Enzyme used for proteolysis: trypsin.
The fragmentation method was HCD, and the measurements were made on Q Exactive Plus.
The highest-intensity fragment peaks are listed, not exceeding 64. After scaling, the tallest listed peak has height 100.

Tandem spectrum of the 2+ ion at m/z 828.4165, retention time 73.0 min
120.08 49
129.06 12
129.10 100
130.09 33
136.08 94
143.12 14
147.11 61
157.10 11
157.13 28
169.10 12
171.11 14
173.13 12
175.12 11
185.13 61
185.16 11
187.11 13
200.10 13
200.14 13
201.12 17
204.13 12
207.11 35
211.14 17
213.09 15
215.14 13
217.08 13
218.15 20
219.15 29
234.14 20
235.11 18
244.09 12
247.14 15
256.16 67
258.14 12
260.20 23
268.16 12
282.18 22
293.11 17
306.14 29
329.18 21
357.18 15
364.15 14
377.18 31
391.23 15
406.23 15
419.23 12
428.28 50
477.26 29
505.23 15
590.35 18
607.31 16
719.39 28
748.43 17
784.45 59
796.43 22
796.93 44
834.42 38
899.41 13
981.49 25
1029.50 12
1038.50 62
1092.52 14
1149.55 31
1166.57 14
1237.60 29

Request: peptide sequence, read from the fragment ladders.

Precursor m/z 828.4165, charge 2+, neutral mass 1654.818 Da.

The y ions, taken from the C-terminus, build up from water plus a proton (19.018):
y1 147.11: +128.09 = K
y2 234.14: +87.03 = S
y4 406.23: +172.09 = maybe A + T; order not shown
y5 477.26: +71.03 = A
y6 590.35: +113.09 = L/I
y7 719.39: +129.04 = E
y8 834.42: +115.03 = D
y9 981.49: +147.07 = F
y10 1038.50: +57.01 = G
y11 1166.57: +128.07 = Q
y12 1237.60: +71.03 = A
The whole peptide (MH+) lies 418.23 above the last y ion, matching residues not identified by this step

Reading from the N-terminal end, the b series starts at a proton (1.007):
b2 185.13: +184.12 = maybe A + L/I; order not shown
b3 256.16: +71.03 = A
b4 419.23: +163.07 = Y

Putting the steps together: [184.12 Da]AYAQGFDELA[172.09 Da]SK. This is not a full sequence. I and L are not distinguished.

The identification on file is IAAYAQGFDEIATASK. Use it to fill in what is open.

Gap 184.12 -> IA (184.121)
Gap 172.09 -> TA (172.085)
The peptide's calculated mass is 1654.820 Da.

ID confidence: 99%
Ion assignments: 147.11 (y1), 234.14 (y2), 406.23 (y4), 477.26 (y5), 590.35 (y6), 719.39 (y7), 834.42 (y8), 981.49 (y9), 1038.50 (y10), 1166.57 (y11), 1237.60 (y12), 185.13 (b2), 256.16 (b3), 419.23 (b4), 129.10 (y1-H2O), 130.09 (y1-NH3), 157.13 (a2), 391.23 (a4), 200.10 (internal-AQ), 207.11 (internal-AY-CO), 235.11 (internal-AY), 306.14 (internal-AAY), 377.18 (internal-AAYA), 120.08 (F immonium), 136.08 (Y immonium)